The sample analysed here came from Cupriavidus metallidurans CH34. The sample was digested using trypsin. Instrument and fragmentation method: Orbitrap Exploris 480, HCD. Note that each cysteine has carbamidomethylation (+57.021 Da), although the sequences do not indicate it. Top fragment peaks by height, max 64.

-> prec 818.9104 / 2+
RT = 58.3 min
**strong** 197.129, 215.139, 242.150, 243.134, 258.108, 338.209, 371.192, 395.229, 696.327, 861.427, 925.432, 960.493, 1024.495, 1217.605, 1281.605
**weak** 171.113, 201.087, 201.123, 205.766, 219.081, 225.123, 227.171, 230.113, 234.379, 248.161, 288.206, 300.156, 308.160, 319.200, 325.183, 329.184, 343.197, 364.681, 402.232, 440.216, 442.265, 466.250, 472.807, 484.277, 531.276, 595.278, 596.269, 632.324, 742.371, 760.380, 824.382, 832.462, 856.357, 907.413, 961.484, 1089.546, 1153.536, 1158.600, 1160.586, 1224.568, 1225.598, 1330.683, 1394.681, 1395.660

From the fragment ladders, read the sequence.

The precursor, m/z 818.9104 with charge state 2+, has neutral mass 1635.806 Da.

Reading from the C-terminal end, the y series starts at water plus a proton (19.018):
y2 248.161: +229.143 = a gap consistent with K + T
y3 319.200: +71.039 = A
y5 595.278: +276.078 = a gap consistent with E + M(+15.99)
y6 696.327: +101.049 = T
y7 824.382: +128.055 = Q
y8 925.432: +101.050 = T
y9 1024.495: +99.063 = V
y10 1153.536: +129.041 = E
y11 1224.568: +71.032 = A
y12 1281.605: +57.037 = G
y13 1394.681: +113.076 = L/I
End of the y ladder to MH+: 242.13 = a gap consistent with E + L/I, or K + N

b series, read from the N-terminus, beginning at a proton (1.007):
b2 243.134: +242.127 = a gap consistent with E + L/I, or K + N
b? 484.277: +241.143 = a gap consistent with L/I + Q

Reading, N- to C-terminus: [gap 242.127]LGAEVTQT[gap 276.078]A[gap 229.143] (unresolved stretches are given as masses). Any L could be I.

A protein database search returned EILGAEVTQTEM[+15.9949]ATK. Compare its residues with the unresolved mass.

242.127 Da is EI, whose residues add up to 242.127.
276.078 Da is EM[+15.9949], whose residues add up to 276.078.
229.143 Da is TK, whose residues add up to 229.143.
Whole peptide: calculated 1635.803 Da, measured 1635.806.

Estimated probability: 99%
Interpreted peaks:
mz,ion
171.11,internal LG
201.09,internal AE
201.12,internal VT
215.14,a2
219.08,internal M[+15.9949]A
225.12,b2-18
230.11,internal TQ
242.15,internal LGA
243.13,b2
248.16,y2
258.11,internal GAE
300.16,internal AEV
319.20,y3
329.18,internal VTQ
338.21,b3-18
371.19,internal LGAE
395.23,b4-18
402.23,y4-64
484.28,b5
531.28,y5-64
595.28,y5
632.32,y6-64
696.33,y6
760.38,y7-64
824.38,y7
861.43,y8-64
907.41,y8-18
925.43,y8
1024.50,y9
1089.55,y10-64
1153.54,y10
1160.59,y11-64
1217.61,y12-64
1224.57,y11
1281.61,y12
1330.68,y13-64
1394.68,y13